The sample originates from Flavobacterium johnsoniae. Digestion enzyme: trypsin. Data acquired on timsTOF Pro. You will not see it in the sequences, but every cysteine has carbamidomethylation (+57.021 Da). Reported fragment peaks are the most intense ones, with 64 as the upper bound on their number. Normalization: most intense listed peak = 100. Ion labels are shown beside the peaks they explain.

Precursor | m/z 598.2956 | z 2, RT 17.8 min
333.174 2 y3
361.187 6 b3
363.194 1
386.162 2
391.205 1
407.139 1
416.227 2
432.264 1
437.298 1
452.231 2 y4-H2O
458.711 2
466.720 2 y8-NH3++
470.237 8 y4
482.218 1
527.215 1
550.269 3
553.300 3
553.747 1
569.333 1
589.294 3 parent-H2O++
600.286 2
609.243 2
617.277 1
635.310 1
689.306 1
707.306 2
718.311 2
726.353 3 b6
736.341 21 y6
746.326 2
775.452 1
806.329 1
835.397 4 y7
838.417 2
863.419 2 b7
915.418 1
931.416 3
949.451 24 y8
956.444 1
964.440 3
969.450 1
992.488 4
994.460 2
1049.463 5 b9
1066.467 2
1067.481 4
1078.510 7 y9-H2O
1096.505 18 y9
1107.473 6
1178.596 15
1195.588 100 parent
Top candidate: VFNVHEHEGK (secure, 99%)
Chemical formula: C53H78N16O16
Cleavages seen: 7 of 9
Organism: Flavobacterium johnsoniae
Measured neutral mass: 1194.577 Da
Cleavage: one end was not made by the enzyme